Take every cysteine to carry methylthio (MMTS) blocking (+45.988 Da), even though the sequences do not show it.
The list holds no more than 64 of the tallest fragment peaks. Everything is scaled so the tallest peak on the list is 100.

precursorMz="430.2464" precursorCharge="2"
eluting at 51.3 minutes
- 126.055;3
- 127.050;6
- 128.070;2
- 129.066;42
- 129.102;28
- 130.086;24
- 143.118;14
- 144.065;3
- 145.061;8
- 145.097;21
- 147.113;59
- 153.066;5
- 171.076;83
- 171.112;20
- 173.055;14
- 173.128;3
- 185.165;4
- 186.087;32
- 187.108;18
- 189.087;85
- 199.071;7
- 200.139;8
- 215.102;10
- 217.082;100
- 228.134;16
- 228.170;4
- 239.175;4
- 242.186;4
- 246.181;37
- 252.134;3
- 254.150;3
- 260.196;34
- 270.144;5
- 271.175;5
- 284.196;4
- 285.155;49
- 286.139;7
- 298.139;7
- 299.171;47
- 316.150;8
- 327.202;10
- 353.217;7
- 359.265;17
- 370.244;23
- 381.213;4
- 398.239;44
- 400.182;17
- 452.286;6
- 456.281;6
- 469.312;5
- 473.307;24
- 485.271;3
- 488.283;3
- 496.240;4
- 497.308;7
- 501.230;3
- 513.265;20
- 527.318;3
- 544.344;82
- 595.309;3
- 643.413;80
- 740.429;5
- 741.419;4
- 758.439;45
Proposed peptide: TDVANLVK (high)
Error: -3.3 ppm
From protein: Biotin carboxyl carrier protein of acetyl-CoA carboxylase (AXG93_3932s1090, A0A176VKB0)
Protein's organism: Marchantia polymorpha
Observed mass: 858.478 Da
Specificity: one end was not made by the enzyme
Residues the ladder does not order: none
Assigned peaks: 217.082 = b2, 189.087 = a2, 544.344 = y5, 643.413 = y6, 147.113 = y1, 285.155 = int. VAN, 299.171 = int. ANL, 758.439 = y7, 398.239 = int. VANL, 246.181 = y2, 186.087 = int. AN, 129.102 = y1-H2O, 473.307 = y4, 130.086 = y1-NH3, 171.112 = int. VA, 187.108 = int. DV-CO, 359.265 = y3, 400.182 = int. DVAN, 228.134 = int. NL, 143.118 = int. VA-CO, 215.102 = int. DV, 327.202 = int. NLV, 200.139 = int. NL-CO, 316.150 = b3, 199.071 = b2-H2O, 298.139 = b3-H2O, 286.139 = int. DVA, 456.281 = y4-NH3, 740.429 = y7-H2O, 228.170 = y2-H2O, 741.419 = y7-NH3, 527.318 = y5-NH3, 501.230 = b5

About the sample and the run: organism=Marchantia polymorpha. The digestion used trypsin. Fragment spectra were generated by HCD and measured on Orbitrap Exploris 480.